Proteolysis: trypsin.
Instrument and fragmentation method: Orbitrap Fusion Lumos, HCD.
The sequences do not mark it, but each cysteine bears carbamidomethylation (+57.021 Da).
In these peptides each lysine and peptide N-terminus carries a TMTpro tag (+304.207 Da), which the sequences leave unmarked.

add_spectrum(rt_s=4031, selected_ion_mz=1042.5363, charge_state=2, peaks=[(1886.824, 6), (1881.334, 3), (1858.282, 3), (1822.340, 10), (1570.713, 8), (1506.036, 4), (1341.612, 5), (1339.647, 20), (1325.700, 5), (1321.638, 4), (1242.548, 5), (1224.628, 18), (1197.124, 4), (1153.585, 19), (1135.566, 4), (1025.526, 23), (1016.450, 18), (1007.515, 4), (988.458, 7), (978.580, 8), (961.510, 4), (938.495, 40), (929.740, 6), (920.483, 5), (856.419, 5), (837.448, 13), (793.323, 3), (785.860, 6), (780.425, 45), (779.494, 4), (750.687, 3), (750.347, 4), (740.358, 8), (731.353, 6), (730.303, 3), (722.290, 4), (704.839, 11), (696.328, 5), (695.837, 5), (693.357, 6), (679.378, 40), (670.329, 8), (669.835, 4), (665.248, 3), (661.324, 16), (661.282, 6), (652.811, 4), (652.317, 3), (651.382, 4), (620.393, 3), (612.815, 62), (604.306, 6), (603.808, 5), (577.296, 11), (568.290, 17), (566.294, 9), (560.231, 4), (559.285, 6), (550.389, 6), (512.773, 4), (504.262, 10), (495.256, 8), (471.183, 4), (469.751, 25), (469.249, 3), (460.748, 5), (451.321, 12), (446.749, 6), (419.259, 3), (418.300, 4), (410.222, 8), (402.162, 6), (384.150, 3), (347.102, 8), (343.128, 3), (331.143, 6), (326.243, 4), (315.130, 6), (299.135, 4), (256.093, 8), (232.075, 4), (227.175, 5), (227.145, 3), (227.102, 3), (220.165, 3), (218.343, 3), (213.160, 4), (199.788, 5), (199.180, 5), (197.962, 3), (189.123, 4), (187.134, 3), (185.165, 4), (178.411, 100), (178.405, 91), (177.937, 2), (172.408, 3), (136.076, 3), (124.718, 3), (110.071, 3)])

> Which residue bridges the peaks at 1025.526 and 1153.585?
A residue mass of 128.059, that of glutamine (Q), matches the observed gap of 128.059.

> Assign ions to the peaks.
y2 189.123; b1 419.259; b2 566.294; b3 679.378; b4 780.425; b5 837.448; b6 938.495; b7 1025.526; b8 1153.585; b9 1224.628; b10 1339.647; b12 1570.713; b6-H2O 920.483; b7-H2O 1007.515; b8-H2O 1135.566; b10-H2O 1321.638; a3 651.382; internal-QAD 315.130; internal-VLI 326.243; internal-CAV 331.143; internal-ADC 347.102; internal-SQAD 402.162

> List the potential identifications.
NM(ox)ITGTSQADCAVLIVA
Conf.: 0.99

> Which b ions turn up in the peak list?
b1, b2, b3, b4, b5, b6, b7, b8, b9, b10 and b12.

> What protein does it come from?
Elongation factor 1-alpha 1 (EEF1A1, P68104), residues 101 to 117; number of other genes with the same peptide: 2.

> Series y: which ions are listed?
y2.

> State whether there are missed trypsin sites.
No missed cleavages.